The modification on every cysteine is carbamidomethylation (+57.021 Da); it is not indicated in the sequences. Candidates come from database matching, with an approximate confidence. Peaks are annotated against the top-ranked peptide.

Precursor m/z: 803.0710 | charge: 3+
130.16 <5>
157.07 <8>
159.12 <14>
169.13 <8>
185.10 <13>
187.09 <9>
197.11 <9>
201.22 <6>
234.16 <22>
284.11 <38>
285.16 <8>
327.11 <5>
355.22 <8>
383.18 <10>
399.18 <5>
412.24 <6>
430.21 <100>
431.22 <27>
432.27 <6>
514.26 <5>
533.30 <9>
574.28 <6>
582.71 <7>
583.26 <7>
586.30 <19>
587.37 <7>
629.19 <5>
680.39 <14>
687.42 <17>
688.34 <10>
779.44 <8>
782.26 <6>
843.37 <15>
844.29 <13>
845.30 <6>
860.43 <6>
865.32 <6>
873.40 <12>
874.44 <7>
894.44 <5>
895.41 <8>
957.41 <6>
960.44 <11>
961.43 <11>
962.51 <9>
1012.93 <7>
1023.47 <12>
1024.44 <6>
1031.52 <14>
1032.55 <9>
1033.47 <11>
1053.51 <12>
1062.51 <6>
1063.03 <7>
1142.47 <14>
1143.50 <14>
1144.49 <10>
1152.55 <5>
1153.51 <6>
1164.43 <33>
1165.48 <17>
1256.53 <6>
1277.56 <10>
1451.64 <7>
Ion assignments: 234.16 is y2 +SK, 430.21 is y4 +PV, 586.30 is y6 +GV, 687.42 is y7 +T, 873.40 is y8 +W, 960.44 is y9 +S, 1031.52 is y10 +A, 1451.64 is y14, 1012.93 is y19++, 1063.03 is y20++ +V, 185.10 is b2 +SP, 284.11 is b3 +V, 383.18 is b4 +V, 843.37 is b8, 514.26 is b10++ +IA, 1164.43 is b11 +D(+21.98), 582.71 is b11++, 1277.56 is b12 +I, 412.24 is y4-H2O, 1053.51 is y20-H2O++, 157.07 is a2, 355.22 is a4, 159.12 is imm(W), 431.22 is y4 13C, 587.37 is y6 13C, 688.34 is y7 13C, 874.44 is y8 13C, 1032.55 is y10 13C, 1165.48 is b11 13C
Peptide matches:
* SPVVTEDDIADIVASWTGVPVSK plus a sodium ion in place of a proton (+21.982 Da), site not determined | very likely, 90%
Organism: Trichodesmium erythraeum
Measured neutral mass: 2406.191 Da

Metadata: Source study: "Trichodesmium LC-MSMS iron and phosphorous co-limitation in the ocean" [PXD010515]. The sample analysed here came from Trichodesmium erythraeum IMS101. Conditions of this sample: strain: IMS101. Enzyme used for proteolysis: trypsin. Spectra from Orbitrap Fusion. Expect fragment mass errors of up to 0.5 m/z.